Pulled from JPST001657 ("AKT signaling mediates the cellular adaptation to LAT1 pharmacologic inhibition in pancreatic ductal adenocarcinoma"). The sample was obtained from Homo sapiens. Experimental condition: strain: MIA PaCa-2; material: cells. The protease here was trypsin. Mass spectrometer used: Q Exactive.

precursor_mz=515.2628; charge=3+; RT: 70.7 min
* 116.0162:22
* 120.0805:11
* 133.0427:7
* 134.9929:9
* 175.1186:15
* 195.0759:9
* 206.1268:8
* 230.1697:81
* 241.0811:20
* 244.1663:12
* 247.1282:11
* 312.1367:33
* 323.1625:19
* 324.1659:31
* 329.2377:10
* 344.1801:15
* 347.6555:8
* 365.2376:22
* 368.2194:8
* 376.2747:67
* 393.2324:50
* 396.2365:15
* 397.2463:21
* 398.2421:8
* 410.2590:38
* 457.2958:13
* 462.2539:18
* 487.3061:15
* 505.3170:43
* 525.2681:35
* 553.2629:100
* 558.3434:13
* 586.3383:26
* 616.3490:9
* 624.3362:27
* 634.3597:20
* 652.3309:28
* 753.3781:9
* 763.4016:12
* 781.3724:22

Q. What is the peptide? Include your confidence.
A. [+229.1629]-YC[+57.0215]VEEEEK[+229.1629]
Assignment confidence: near certain, 99%
Not ruled out: none close

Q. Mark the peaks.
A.
* 553.2629 = b2
* 230.1697 = whole tag
* 376.2747 = y1
* 393.2324 = b1
* 505.3170 = y2
* 525.2681 = a2
* 652.3309 = b3
* 624.3362 = a3
* 781.3724 = b4
* 365.2376 = a1
* 634.3597 = y3
* 487.3061 = y2-H2O
* 763.4016 = y4
* 616.3490 = y3-H2O
* 753.3781 = a4
* 133.0427 = imm C(cam)

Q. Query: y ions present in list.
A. y1, y2, y3 and y4.

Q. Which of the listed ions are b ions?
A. b1, b2, b3 and b4.

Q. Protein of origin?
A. General transcription factor II-I (GTF2I, P78347), residues 79 to 86.